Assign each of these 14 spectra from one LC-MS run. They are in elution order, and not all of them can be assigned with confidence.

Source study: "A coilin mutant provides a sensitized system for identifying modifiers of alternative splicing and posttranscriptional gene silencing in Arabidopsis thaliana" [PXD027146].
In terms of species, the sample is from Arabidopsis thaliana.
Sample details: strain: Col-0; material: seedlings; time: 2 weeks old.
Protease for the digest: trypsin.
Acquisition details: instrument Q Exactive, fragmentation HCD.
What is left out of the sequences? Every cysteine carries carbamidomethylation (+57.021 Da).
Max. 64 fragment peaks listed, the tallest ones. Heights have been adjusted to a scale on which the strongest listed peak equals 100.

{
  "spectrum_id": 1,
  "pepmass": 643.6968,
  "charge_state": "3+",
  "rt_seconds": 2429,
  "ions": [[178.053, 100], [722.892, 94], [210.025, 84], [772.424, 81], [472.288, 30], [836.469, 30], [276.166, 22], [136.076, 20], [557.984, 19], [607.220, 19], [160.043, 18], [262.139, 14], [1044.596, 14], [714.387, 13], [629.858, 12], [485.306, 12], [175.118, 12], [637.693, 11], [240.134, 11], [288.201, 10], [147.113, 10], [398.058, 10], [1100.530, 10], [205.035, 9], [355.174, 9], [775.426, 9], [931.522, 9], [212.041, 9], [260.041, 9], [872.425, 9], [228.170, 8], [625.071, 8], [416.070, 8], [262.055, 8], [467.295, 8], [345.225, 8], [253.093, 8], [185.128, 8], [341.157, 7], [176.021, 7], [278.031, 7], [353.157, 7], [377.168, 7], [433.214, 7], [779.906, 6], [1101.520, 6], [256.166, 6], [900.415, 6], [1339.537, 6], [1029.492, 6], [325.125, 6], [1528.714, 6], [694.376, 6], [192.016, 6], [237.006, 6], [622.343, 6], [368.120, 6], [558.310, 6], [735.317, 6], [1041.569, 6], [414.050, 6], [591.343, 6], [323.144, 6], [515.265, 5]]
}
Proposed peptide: GTVKVGETVDLVGLRETR
How sure: 90%
Annotation: 722.892 -> y13++ | 772.424 -> b8 | 472.288 -> y8++ | 836.469 -> y15++ | 276.166 -> y2 | 557.984 -> y15+++ | 714.387 -> y6-NH3 | 629.858 -> y11++ | 485.306 -> b5 | 175.118 -> y1 | 637.693 -> parent-H2O+++ | 240.134 -> b3-H2O | 467.295 -> b5-H2O | 694.376 -> y12++ | 1041.569 -> y9-NH3

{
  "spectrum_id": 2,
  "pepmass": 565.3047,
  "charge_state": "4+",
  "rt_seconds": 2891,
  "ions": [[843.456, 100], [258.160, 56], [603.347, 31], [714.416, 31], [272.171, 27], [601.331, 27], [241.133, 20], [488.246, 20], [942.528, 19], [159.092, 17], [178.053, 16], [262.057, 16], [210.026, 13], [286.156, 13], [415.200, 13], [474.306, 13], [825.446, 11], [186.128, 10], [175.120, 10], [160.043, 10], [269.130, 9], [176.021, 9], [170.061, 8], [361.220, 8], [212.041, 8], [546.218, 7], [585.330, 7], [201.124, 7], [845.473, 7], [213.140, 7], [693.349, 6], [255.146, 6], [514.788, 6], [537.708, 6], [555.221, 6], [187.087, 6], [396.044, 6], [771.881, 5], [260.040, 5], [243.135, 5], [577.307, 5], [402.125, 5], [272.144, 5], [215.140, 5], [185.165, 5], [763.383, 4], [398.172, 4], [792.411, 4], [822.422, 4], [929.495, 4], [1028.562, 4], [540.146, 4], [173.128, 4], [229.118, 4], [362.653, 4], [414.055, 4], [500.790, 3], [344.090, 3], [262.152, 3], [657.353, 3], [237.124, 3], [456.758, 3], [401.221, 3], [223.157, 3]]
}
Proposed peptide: SEKVKDEIVLDGNDIELVSR
How sure: 90%
Annotation: 603.347 -> y5 | 474.306 -> y4 | 175.120 -> y1 | 361.220 -> y3 | 585.330 -> y5-H2O | 514.788 -> b9++ | 771.881 -> b14++ | 763.383 -> b14-NH3++ | 929.495 -> b8 | 1028.562 -> b9 | 262.152 -> y2 | 657.353 -> b12++
Likely also present: WVEILSEPR (2+), giving 272.171 -> y2 | 286.156 -> b2 | 415.200 -> b3 | 488.246 -> y4 | 601.331 -> y5 | 714.416 -> y6 | 843.456 -> y7 | 942.528 -> y8

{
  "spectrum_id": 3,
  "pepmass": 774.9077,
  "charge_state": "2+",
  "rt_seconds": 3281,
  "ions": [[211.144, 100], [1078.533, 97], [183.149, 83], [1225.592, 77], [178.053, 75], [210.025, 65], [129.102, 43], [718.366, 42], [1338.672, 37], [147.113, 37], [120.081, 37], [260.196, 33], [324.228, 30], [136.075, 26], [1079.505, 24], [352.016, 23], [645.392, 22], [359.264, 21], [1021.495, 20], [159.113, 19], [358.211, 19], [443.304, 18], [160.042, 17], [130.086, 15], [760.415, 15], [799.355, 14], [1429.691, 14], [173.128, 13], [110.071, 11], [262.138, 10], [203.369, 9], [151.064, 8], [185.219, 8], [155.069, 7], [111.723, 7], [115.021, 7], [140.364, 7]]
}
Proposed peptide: LPLFGCTDSAQVLK
How sure: 99%
Annotation: 211.144 -> b2 | 183.149 -> a2 | 1225.592 -> y11 | 129.102 -> y1-H2O | 718.366 -> y13++ | 1338.672 -> y12 | 147.113 -> y1 | 120.081 -> immonium F | 260.196 -> y2 | 324.228 -> b3 | 645.392 -> y6 | 359.264 -> y3 | 1021.495 -> y9 | 358.211 -> internal PLF | 130.086 -> y1-NH3 | 760.415 -> y7

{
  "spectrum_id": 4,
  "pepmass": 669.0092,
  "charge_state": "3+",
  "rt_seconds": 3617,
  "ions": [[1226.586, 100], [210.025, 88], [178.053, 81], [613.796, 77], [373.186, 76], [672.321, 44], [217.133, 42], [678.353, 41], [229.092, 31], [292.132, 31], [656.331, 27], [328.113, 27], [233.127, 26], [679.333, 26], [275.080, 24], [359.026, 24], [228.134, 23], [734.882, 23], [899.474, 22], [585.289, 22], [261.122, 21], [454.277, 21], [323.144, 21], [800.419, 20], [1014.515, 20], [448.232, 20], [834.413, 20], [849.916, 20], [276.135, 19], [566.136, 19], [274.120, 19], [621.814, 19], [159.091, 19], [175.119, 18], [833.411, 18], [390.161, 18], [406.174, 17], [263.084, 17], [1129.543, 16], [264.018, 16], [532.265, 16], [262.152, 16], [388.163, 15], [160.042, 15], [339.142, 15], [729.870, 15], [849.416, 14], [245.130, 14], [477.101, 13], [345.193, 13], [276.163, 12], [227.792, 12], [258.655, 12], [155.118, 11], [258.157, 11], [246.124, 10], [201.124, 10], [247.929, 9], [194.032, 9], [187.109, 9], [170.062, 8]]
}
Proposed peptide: RTPVSDKEIESIMLGGCI
How sure: 90%
Annotation: 678.353 -> b12++ | 292.132 -> y2 | 656.331 -> b6 | 734.882 -> b13-H2O++ | 454.277 -> b4 | 800.419 -> b14++ | 448.232 -> b8-H2O++ | 274.120 -> y2-H2O | 621.814 -> b11++ | 406.174 -> y4 | 262.152 -> b5-H2O++ | 388.163 -> y4-H2O | 258.157 -> b2

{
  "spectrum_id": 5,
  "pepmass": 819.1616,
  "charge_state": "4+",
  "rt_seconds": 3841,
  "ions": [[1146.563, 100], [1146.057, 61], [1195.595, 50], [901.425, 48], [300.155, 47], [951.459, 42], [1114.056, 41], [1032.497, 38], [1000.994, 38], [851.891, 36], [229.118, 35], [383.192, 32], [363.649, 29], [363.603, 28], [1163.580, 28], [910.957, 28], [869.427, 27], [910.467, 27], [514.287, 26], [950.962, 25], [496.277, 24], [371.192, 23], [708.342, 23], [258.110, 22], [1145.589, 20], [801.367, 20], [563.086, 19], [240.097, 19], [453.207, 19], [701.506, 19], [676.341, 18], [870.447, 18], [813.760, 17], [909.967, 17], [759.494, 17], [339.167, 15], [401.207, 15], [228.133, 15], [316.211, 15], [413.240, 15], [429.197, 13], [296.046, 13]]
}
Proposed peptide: TILDAIEQVGGIYVVTADHGNAEDM[Oxidation]VKRDK
How sure: 90%
Annotation: 1146.563 -> y21++ isotope | 1146.057 -> y21++ | 1195.595 -> y22++ | 901.425 -> y16++ | 300.155 -> internal LDA | 951.459 -> y17++ isotope | 1114.056 -> y21-CH4SO++ | 1032.497 -> y18++ | 851.891 -> y15++ | 869.427 -> y16-CH4SO++ | 514.287 -> b5 | 950.962 -> y17++ | 496.277 -> b5-H2O | 371.192 -> internal IEQ | 708.342 -> y12++ | 801.367 -> y14++ | 676.341 -> y12-CH4SO++ | 401.207 -> y3-NH3 | 228.133 -> internal GGI | 413.240 -> internal ILDA | 429.197 -> internal DAIE

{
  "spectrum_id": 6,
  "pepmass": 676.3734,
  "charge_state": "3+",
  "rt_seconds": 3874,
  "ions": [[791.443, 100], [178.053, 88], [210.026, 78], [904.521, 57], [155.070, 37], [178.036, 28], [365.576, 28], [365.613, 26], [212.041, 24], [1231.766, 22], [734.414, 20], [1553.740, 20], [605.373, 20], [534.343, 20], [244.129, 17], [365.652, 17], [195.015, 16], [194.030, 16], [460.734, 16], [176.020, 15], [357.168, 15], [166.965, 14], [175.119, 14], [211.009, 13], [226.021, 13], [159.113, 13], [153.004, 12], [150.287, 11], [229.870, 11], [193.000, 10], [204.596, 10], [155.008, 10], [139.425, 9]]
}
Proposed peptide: VSPSHILNFQLGEAFIVR
How sure: 90%
Annotation: 791.443 -> y7 | 904.521 -> y8 | 734.414 -> b7 | 605.373 -> y5 | 534.343 -> y4 | 175.119 -> y1 | 159.113 -> a2

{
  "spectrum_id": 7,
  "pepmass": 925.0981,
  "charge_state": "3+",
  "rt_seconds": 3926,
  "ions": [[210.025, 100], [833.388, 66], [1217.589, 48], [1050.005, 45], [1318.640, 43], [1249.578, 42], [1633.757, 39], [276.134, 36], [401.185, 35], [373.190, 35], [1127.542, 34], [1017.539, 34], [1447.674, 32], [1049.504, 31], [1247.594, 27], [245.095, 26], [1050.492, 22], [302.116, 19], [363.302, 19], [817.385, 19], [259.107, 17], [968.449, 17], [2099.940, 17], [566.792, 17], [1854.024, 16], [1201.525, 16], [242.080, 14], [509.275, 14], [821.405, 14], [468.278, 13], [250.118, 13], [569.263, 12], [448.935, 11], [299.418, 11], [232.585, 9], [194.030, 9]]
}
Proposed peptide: FQPM[Oxidation]GVYSTLWEADDWATRGGIEK
How sure: 90%
Annotation: 833.388 -> y22+++ | 1050.005 -> y18++ isotope | 1318.640 -> y12 | 1249.578 -> b22++ | 1633.757 -> y14 | 276.134 -> b2 | 401.185 -> internal PM[Oxidation]GV | 373.190 -> b3 | 1127.542 -> y20++ | 1017.539 -> y9 | 1447.674 -> y13 | 1049.504 -> y18++ | 1247.594 -> y11 | 245.095 -> internal PM[Oxidation] | 302.116 -> internal DW | 817.385 -> y14++ | 259.107 -> b2-NH3 | 566.792 -> y10++ | 509.275 -> y9++

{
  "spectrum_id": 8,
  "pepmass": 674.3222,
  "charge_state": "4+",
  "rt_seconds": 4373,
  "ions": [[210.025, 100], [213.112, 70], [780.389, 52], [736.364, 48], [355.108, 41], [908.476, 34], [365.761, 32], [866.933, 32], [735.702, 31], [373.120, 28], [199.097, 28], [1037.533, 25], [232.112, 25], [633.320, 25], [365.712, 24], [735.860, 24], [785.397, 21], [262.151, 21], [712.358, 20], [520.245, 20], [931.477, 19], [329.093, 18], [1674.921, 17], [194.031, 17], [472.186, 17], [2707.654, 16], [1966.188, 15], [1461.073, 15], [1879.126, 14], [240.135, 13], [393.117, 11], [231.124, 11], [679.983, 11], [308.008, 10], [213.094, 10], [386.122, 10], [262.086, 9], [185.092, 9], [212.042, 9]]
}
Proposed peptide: ETCVADASKYVTNAFEKFLEESR
How sure: 90%
Annotation: 780.389 -> y6 | 908.476 -> y7 | 866.933 -> y14++ | 735.702 -> y19+++ | 373.120 -> b3-H2O | 1037.533 -> y8 | 633.320 -> y5 | 735.860 -> y12++ | 785.397 -> y13++ | 262.151 -> y2 | 520.245 -> y4 | 472.186 -> b4-H2O

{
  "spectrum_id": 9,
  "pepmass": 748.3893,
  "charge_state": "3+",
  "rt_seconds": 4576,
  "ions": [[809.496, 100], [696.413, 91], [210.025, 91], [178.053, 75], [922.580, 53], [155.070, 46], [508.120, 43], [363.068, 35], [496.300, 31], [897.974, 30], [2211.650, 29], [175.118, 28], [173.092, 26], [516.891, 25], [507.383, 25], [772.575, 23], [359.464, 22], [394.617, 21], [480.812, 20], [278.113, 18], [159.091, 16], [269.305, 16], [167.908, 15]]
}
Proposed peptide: TAFEGWGTNEDLIISILAHR
How sure: 90%
Annotation: 809.496 -> y7 | 696.413 -> y6 | 922.580 -> y8 | 496.300 -> y4 | 897.974 -> y16++ | 175.118 -> y1 | 173.092 -> b2 | 159.091 -> immonium W

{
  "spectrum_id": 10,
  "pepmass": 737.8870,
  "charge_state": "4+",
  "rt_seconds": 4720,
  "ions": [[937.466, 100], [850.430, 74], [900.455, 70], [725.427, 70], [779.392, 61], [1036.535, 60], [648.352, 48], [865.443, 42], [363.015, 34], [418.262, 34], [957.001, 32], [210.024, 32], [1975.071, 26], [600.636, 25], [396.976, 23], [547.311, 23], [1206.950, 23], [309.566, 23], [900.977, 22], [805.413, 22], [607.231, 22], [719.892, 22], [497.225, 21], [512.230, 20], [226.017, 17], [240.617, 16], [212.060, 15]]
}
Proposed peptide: ILIRDNPCKEQVFDAIVSAMTELASK
How sure: 90%
Annotation: 937.466 -> y9 | 850.430 -> y8 | 900.455 -> b15++ | 725.427 -> b6 | 779.392 -> y7 | 1036.535 -> y10 | 648.352 -> y6 | 418.262 -> y4 | 957.001 -> b16++ | 600.636 -> b15+++ | 547.311 -> y5

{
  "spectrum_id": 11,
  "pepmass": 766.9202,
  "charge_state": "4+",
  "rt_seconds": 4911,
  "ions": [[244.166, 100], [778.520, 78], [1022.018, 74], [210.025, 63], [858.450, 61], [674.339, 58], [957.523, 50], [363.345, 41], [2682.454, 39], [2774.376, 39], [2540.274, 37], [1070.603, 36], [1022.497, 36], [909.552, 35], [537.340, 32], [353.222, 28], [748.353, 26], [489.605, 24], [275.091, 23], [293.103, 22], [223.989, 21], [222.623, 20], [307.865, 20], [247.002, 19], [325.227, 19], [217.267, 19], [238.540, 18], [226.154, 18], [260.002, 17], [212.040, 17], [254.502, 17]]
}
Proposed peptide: IKPLAALAMIDEGELDWKIVAISLDDPK
How sure: 90%
Annotation: 244.166 -> y2 | 778.520 -> b8 | 1022.018 -> y18++ | 858.450 -> y8 | 674.339 -> y6 | 957.523 -> y9 | 1070.603 -> y10 | 909.552 -> b9 | 537.340 -> internal PLAALA | 226.154 -> y2-H2O

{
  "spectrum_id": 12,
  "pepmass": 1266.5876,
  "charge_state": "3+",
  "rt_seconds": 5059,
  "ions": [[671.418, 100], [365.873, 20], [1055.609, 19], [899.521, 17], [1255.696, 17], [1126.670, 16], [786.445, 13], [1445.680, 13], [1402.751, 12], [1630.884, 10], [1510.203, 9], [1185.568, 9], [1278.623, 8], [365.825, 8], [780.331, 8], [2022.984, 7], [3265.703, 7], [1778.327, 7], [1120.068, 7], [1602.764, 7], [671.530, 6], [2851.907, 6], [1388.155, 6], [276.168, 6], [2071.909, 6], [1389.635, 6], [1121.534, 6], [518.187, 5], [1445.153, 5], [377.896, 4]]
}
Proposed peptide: IMFSDWENGYNAMTDTYENLFEAGVIDPAKVTR
How sure: 90%
Annotation: 671.418 -> y6 | 1055.609 -> y10 | 899.521 -> y8 | 1255.696 -> y12 | 1126.670 -> y11 | 786.445 -> y7 | 1402.751 -> y13 | 1185.568 -> y21++ | 780.331 -> b6 | 1120.068 -> y20++ | 1602.764 -> y28++ | 1388.155 -> y25++ | 276.168 -> y2 | 518.187 -> internal SDWE

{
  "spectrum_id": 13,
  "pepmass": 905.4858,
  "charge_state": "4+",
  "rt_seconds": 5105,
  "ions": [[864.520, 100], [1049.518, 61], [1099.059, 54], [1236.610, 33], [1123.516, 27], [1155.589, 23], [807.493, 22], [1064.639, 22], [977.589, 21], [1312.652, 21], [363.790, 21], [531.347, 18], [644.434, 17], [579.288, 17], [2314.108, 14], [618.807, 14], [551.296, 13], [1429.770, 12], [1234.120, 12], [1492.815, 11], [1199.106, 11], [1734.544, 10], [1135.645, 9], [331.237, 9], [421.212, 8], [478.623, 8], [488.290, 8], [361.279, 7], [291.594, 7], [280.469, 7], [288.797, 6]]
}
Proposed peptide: DLVNHPNFDAIIAAGTRYEVLSSASIGYISLLAK
How sure: 90%
Annotation: 864.520 -> y8 | 1049.518 -> b19++ | 1099.059 -> b20++ | 1236.610 -> b11 | 1123.516 -> b10 | 1155.589 -> b21++ | 807.493 -> y7 | 1064.639 -> y10 | 977.589 -> y9 | 1312.652 -> b25-H2O++ | 531.347 -> y5 | 644.434 -> y6 | 579.288 -> b5 | 618.807 -> b11++ | 551.296 -> a5 | 1234.120 -> b23-NH3++ | 1199.106 -> b22++ | 1135.645 -> y22++ | 331.237 -> y3

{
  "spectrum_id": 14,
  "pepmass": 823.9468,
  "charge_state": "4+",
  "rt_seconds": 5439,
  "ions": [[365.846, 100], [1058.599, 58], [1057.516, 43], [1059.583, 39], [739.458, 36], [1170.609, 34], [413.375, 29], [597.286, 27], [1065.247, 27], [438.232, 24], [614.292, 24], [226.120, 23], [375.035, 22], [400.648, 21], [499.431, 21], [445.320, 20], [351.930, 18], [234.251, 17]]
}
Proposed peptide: NLRELLFTAPGALPCLSGVILFEETLYQK
How sure: 60%
Annotation: 1058.599 -> b9 | 1057.516 -> y8 | 739.458 -> b6 | 1170.609 -> y9 | 438.232 -> y3 | 614.292 -> internal PCLSGV | 226.120 -> internal APG